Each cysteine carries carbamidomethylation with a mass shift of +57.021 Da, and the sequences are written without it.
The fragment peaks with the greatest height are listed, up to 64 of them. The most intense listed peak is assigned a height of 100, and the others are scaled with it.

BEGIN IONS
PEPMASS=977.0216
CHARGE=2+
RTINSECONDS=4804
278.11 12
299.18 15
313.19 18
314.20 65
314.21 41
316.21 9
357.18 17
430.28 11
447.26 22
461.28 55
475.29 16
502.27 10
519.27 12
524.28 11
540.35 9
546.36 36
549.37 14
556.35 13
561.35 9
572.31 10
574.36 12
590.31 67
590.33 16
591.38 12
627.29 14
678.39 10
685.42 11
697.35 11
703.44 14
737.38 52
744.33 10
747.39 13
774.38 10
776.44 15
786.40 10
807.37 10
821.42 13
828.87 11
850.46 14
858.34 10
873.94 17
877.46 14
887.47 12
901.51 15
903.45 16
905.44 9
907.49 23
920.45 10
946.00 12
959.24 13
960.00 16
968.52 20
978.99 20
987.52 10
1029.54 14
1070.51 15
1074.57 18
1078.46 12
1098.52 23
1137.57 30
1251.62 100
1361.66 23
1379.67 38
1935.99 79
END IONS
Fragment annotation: b_3 = 314.20, internal QLD = 357.18, b_4 = 461.28, a_5 = 546.36, b_5-H2O = 556.35, y_5-H2O = 572.31, b_5 = 574.36, y_5 = 590.31, y_6 = 737.38, y_7 = 850.46, y_8 = 907.49, precursor-NH3 2+ = 968.52, b_9-NH3 = 1029.54, y_10 = 1137.57, y_11 = 1251.62, y_12-H2O = 1361.66, y_12 = 1379.67
Sequence: TVLFIQNTEGLFSQLDK (99%)
Mass error: +1.6 ppm
Neutral mass: 1952.029 Da
Order taken from the database: T1-L3, T8-E9, S13-K17

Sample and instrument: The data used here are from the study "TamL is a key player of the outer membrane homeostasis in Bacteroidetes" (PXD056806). Origin (species): Flavobacterium johnsoniae. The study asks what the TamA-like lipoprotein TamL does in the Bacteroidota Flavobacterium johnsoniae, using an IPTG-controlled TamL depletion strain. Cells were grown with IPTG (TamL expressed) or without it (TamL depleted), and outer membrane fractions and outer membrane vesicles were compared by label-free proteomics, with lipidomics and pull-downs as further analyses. The sample: medium: CYE medium. Proteins were digested with trypsin. Note that the instrument was timsTOF Pro.